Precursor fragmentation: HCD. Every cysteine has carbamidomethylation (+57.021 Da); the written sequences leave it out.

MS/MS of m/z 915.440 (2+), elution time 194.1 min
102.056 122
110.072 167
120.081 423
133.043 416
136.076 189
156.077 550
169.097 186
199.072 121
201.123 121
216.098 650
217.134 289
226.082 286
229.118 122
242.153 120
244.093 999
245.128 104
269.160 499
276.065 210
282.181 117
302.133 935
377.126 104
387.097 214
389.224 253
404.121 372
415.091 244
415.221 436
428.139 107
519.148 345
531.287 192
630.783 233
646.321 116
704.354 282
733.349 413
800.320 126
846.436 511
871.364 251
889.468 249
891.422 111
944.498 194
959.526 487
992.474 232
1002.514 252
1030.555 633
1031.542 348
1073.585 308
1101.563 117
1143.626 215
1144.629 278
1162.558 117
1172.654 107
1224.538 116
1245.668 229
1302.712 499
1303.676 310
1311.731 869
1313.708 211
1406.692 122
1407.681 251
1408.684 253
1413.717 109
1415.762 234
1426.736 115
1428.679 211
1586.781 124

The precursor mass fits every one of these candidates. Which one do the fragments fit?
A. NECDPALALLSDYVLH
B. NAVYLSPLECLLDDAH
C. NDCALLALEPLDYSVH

Option A.

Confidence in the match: 99%
Fragment annotation:
  102.056 immonium E
  110.072 immonium H
  133.043 immonium C(cam)
  136.076 immonium Y
  156.077 y1
  169.097 internal PA
  201.123 internal LS
  216.098 a2
  226.082 b2-H2O
  244.093 b2
  269.160 y2
  276.065 internal CD
  282.181 internal PAL
  387.097 b3-NH3
  404.121 b3
  519.148 b4
  531.287 y4
  646.321 y5
  733.349 y6
  800.320 b7
  846.436 y7
  871.364 b8
  959.526 y8
  1030.555 y9
  1143.626 y10
  1144.629 y10 iso1
  1311.731 y12
  1426.736 y13
  1586.781 y14